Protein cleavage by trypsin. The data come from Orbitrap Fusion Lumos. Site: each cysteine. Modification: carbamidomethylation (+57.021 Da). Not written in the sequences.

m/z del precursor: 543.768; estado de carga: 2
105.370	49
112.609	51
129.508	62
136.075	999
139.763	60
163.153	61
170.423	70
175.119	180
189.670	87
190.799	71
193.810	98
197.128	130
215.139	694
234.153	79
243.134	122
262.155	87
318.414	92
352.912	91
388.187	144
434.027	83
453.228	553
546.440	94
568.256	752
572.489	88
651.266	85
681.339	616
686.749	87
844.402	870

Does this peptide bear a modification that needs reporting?
No modifications to list.

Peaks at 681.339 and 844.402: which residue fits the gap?
Here the gap is 163.063, a match for tyrosine (Y) with its residue mass of 163.063.

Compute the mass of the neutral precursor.
The m/z less the proton mass (1.00728), all multiplied by 2, is 1085.521 Da.

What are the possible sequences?
ELYLDFMR
Certainty: 0.99

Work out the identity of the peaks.
immonium Y at 136.08, y6 at 844.40, y4 at 568.26, a2 at 215.14, y5 at 681.34, y3 at 453.23, y1 at 175.12, b3-H2O at 388.19, b2 at 243.13

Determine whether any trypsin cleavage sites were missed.
The peptide contains none.

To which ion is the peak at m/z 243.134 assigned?
The ion at m/z 243.134 is b2, corresponding to the first 2 residues (EL), charge 1+.

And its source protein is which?
Two component regulator three Y domain protein (Fjoh_0602, A5FMD2), residues 2304 to 2311.

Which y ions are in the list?
y1, y3, y4, y5 and y6.